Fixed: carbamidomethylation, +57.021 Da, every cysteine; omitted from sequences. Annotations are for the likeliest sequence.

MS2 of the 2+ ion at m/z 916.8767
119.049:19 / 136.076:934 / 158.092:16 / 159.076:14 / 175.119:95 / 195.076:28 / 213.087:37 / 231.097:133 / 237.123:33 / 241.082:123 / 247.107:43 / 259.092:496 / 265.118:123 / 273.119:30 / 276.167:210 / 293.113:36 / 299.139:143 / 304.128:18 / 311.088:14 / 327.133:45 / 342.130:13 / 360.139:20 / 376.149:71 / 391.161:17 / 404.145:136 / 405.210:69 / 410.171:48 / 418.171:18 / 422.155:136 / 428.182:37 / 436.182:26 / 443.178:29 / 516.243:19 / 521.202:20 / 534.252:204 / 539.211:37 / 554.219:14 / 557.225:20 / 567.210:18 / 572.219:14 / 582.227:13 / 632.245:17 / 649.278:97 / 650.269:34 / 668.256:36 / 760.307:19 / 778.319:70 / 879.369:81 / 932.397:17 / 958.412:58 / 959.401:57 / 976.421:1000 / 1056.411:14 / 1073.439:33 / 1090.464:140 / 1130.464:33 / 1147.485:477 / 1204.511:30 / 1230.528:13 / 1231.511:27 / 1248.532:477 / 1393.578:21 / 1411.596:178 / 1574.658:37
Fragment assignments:
  175.119 y1 +R
  276.167 y2 +T
  405.210 y3 +E
  534.252 y4 +E
  649.278 y5 +D
  778.319 y6 +E
  879.369 y7 +T
  976.421 y8 +P
  1090.464 y9 +N
  1147.485 y10 +G
  1248.532 y11 +T
  1411.596 y12 +Y
  1574.658 y13 +Y
  259.092 b2 +EE
  422.155 b3 +Y
  158.092 y1-NH3
  516.243 y4-H2O
  632.245 y5-NH3
  760.307 y6-H2O
  958.412 y8-H2O
  959.401 y8-NH3
  1073.439 y9-NH3
  1130.464 y10-NH3
  1230.528 y11-H2O
  1231.511 y11-NH3
  1393.578 y12-H2O
  241.082 b2-H2O
  404.145 b3-H2O
  567.210 b4-H2O
  668.256 b5-H2O
  231.097 a2
  159.076 internal TG
  237.123 internal YT-CO
  247.107 internal YT-H2O
  265.118 internal YT
  273.119 internal TGN
  293.113 internal EY
  299.139 internal YY-CO
  327.133 internal YY
  342.130 internal EET-H2O
  360.139 internal EET
  410.171 internal YYT-H2O
  428.182 internal YYT
  436.182 internal YTGN
  443.178 internal PTED
  557.225 internal EYYT
  572.219 internal PTEDE
  136.076 Y immonium
Candidate: EEYYTGNPTEDEETR
Reliability: almost certain, 99%
PTMs: none; Chemical formula: C76H109N19O34; Calculated monoisotopic mass: 1831.7384 Da; Matched intensity: 94%; Precursor neutral mass: 1831.739 Da; Stretches of unproven order: none

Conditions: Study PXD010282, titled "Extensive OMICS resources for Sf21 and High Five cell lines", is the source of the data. Organisms in this study: Spodoptera frugiperda and Trichoplusia ni. Sample conditions: strain: Sf21; material: cells; extract: tryptic peptides, high pH reversed-phase prefractionated; method: MaxQuant Andromeda peak list, HCD FTMS. Protease for the digest: trypsin. Charge deconvolution was applied to those fragments whose charge was readable.